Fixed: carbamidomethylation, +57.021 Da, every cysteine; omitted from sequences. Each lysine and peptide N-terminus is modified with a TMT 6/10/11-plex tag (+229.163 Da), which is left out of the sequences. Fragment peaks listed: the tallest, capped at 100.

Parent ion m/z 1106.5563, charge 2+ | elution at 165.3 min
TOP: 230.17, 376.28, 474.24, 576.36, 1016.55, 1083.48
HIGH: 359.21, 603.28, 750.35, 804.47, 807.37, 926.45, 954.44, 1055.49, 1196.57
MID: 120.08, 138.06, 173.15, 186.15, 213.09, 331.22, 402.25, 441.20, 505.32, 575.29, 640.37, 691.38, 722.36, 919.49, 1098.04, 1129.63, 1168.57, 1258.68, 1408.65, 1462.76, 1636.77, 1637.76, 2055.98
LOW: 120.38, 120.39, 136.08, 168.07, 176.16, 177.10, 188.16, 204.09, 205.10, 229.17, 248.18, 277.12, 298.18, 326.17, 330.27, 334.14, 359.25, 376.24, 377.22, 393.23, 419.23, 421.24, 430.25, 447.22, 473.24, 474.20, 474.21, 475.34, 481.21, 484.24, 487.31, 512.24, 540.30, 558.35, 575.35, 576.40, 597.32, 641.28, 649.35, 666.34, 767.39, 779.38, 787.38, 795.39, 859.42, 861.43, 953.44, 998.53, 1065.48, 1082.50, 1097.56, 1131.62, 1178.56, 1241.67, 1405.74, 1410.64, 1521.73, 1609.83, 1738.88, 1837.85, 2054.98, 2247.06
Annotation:
376.28	y1 +K
505.32	y2 +E
576.36	y3 +A
691.38	y4 +D
804.47	y5 +I
919.49	y6 +D
1016.55	y7 +P
1129.63	y8 +I
1258.68	y9 +E
1405.74	y10 +F
1462.76	y11 +G
1609.83	y12 +F
1738.88	y13 +E
359.21	b1 +E
474.24	b2 +D
603.28	b3 +E
750.35	b4 +F
807.37	b5 +G
954.44	b6 +F
1083.48	b7 +E
1196.57	b8 +I
1408.65	b10 +PD
1521.73	b11 +I
1636.77	b12 +D
359.25	y1-NH3
487.31	y2-H2O
558.35	y3-H2O
998.53	y7-H2O
861.43	y13-NH3++
1065.48	b7-H2O
1178.56	b8-H2O
331.22	a1
575.29	a3
722.36	a4
779.38	a5
926.45	a6
1055.49	a7
1168.57	a8
1097.56	prec-H2O++
1098.04	prec-NH3++
177.10	FG-CO internal
205.10	FG internal
213.09	PD internal
277.12	EF internal
326.17	IPD internal
334.14	EFG internal
441.20	PDID internal
447.22	GFEI internal
481.21	EFGF internal
512.24	PDIDA internal
641.28	PDIDAE internal
120.08	immonium F
230.17	cleaved tag
1637.76	b12 isotope
What it could be:
1) EDEFGFEIPDIDAEK - 0.99
Chemical formula: C94[13C]8H152N18[15N]2O34
Calculated monoisotopic mass: 2211.0989 Da
Error: -0.4 ppm
Share of listed intensity explained: 89%
Backbone bonds with an ion: 14 of 14
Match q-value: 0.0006
Precursor neutral mass: 2211.098 Da
Cleavage: one end was not made by the enzyme
Residues whose order the peaks leave open: none

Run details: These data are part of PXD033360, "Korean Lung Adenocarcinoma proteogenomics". The sample under study is from Homo sapiens. Sample details: material: lung tissue; clinical group: never-smoker lung adenocarcinoma without EGFR or ALK alteration; extract: tryptic peptides, high-pH reversed-phase fraction, global proteome; fraction: 10. Proteins were digested with trypsin. Data were collected with HCD fragmentation on Q Exactive.